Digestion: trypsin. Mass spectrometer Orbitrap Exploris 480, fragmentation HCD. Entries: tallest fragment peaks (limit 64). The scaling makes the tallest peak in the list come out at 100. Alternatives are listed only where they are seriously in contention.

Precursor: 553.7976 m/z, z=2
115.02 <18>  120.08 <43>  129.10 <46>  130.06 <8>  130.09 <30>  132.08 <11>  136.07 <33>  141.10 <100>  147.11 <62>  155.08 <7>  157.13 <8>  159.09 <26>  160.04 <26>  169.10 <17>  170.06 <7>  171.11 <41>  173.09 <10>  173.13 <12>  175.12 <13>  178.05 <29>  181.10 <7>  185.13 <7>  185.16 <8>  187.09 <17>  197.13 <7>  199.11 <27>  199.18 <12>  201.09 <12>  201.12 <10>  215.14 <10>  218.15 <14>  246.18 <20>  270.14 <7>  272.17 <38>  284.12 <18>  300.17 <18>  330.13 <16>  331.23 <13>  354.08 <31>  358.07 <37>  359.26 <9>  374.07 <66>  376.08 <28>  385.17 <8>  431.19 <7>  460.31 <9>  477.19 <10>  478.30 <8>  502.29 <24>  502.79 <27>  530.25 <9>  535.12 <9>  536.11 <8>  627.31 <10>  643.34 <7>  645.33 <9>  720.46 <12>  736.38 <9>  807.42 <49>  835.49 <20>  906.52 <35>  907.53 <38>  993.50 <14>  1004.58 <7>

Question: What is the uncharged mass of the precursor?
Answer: From (m/z − 1.00728) × 2 we get 1105.581 Da.

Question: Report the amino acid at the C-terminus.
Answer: K = lysine.

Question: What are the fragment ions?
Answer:
147.11,y1
807.42,y7
129.10,y1-H2O
120.08,immonium F
272.17,a2
130.09,y1-NH3
159.09,immonium W
300.17,b2
330.13,internal AEE
218.15,y2
993.50,y8
331.23,y3
201.12,y2-NH3
736.38,y6
478.30,y4

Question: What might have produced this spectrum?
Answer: LWAEEFLAK
Posterior probability: 99%
Alternatives: none
Likely co-fragmented peptide: TPADFLTLVK [z=2] - b2 199.11, y2 246.18, b3 270.14, y3 359.26, b4 385.17, y4 460.31, b6 645.33, y6 720.46, y7 835.49, y8 906.52